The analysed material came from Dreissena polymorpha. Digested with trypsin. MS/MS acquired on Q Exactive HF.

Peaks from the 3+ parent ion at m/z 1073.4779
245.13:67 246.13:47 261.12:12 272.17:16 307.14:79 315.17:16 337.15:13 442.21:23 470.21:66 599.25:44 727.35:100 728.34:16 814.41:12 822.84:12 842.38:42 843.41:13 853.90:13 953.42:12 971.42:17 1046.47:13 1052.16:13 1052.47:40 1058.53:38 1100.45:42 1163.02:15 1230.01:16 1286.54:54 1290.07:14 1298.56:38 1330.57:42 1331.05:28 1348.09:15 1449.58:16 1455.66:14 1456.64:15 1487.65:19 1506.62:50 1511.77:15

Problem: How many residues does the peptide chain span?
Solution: 26 residues in total.

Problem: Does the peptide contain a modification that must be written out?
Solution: Yes (oxidation on M14 and carbamidomethylation on C25).

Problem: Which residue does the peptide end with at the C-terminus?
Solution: Lysine, K.

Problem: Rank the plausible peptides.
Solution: LMSQVSNAARPWSM[+15.9949]HGYWEEDKEYC[+57.0215]K
Reliability: almost certain, 99%

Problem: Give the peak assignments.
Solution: 727.35 y5, 307.14 y2, 245.13 b2, 470.21 y3, 1286.54 y9, 1506.62 y11, 599.25 y4, 842.38 y6, 1330.57 y21²⁺, 1100.45 y8, 1298.56 y21-CH4SO²⁺, 1058.53 b10, 442.21 b4-H2O, 1487.65 y24²⁺, 971.42 y7, 315.17 SQV internal, 1449.58 y10, 1230.01 y19²⁺, 1456.64 b24²⁺, 1455.66 y24-CH4SO²⁺

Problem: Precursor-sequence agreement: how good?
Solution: m/z (calc) = 1073.4758; error = +2.0 ppm.